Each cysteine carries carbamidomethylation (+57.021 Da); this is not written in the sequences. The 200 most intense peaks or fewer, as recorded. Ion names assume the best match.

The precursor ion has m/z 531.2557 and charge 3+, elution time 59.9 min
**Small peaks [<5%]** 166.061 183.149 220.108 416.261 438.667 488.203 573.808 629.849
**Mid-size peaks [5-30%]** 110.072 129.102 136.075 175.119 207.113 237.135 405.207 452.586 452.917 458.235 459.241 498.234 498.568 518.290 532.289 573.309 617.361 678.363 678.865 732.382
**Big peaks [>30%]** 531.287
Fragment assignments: [(110.07, "Imm-H"), (136.08, "Imm-Y"), (175.12, "y1"), (237.14, "b2"), (405.21, "y3"), (488.20, "b8(2+)"), (498.23, "y12(3+)"), (498.57, "y12(3+) 13C"), (518.29, "y4"), (617.36, "y5"), (732.38, "y6")]
Top candidate: VHDCYGKDVITER
P(correct): 0.99
Modifications: only the fixed ones; Formula: C67H106N20O23S; Monoisotopic mass: 1590.7460 Da; Cleavages seen: 7 of 12; Organism: Pseudomonas putida; Neutral mass: 1590.745 Da; Residues whose order the peaks leave open: D3-K7, T11-E12

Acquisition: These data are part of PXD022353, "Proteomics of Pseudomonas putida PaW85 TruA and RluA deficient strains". Sample source (organism): Pseudomonas putida KT2440. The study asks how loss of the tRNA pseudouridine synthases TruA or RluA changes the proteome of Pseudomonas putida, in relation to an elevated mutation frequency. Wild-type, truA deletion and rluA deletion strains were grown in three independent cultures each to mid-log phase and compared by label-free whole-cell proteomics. Sample conditions: strain: PaW85 (KT2440 isogenic); material: whole cells; genotype: truA deletion; medium: M9 glucose + casamino acids; time: mid-log phase. Enzyme used for proteolysis: trypsin. MS used: LTQ Orbitrap XL.